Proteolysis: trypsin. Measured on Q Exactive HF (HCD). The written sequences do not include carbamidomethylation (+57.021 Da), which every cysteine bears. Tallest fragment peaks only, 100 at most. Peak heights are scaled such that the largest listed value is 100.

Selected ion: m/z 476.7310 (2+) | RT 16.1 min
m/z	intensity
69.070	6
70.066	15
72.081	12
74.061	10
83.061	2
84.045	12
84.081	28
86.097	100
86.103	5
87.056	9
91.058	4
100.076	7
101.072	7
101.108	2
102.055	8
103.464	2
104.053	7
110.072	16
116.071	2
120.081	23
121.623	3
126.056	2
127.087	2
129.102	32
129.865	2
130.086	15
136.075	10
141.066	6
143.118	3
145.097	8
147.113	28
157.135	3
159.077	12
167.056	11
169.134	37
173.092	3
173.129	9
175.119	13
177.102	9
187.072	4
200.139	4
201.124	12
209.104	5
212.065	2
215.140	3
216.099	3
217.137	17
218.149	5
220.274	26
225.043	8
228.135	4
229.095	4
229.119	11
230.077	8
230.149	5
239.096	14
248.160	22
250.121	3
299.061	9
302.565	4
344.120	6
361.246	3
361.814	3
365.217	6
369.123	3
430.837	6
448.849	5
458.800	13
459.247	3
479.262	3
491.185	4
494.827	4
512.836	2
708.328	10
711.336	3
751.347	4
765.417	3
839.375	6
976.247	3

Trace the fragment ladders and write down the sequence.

Taking the precursor at m/z 476.7310 with its charge of 2+, we get a neutral mass of 951.447 Da.

From a start of water plus a proton (19.018), the y ions read from the C-terminal end:
y1 147.113: +128.095 = K
y2 218.149: +71.036 = A
y3 365.217: +147.068 = F
y4 479.262: +114.045 = N
y6 708.328: +229.066 = a gap that may be D + N (this step gives no order)
y7 839.375: +131.047 = M
The whole peptide (MH+) lies 113.08 above the last y ion, matching L/I

Result: LM(229.066 Da)NFAK, incomplete where a mass is shown. L stands for leucine or isoleucine, which have the same mass.

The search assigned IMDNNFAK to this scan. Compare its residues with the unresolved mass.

229.066 = DN (calculated 229.070)
Peptide mass: 951.448 Da (calculated).

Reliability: 99%
Peak assignments: imm. K-NH3 at 84.081, imm. L/I at 86.097, imm. N at 87.056, imm. K at 101.108, imm. M at 104.053, imm. F at 120.081, y1-H2O at 129.102, y1-NH3 at 130.086, y1 at 147.113, y2-H2O at 200.139, y2-NH3 at 201.124, a2 at 217.137, y2 at 218.149, internal-DNN at 344.120, y3 at 365.217, y4 at 479.262, internal-DNNF at 491.185, y6 at 708.328, y7 at 839.375